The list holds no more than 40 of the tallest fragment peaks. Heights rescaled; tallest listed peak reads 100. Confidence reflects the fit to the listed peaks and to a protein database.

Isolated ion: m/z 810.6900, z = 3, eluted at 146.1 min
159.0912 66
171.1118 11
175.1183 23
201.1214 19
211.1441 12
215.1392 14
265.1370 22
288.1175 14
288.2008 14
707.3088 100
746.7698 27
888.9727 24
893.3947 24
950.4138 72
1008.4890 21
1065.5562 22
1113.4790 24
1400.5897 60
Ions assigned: Imm-W = 159.09, y1+ = 175.12, VT internal = 201.12, b2+ = 215.14, TDA internal = 288.12, y6+ = 707.31, y7+ = 893.39, y8+ = 950.41, y9+ = 1113.48, y12+ = 1400.59
Peptide: LTDAPC[Carbamidomethyl]C[Carbamidomethyl]LVTGEYGWSANMER
Conf.: 90%
Other contenders: none
Modifications: carbamidomethylation on C6 and carbamidomethylation on C7 | Explained intensity: 73% | Bond coverage: 7 of 20 | Neutral mass: 2429.048 Da | Order not fixed by the main ion series: L1-T2, D3-V9, T10-E12, S16-E20

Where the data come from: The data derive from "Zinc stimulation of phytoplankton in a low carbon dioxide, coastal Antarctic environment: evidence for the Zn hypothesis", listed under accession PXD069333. The peptides result from digestion with trypsin. MS/MS acquired on Orbitrap Fusion.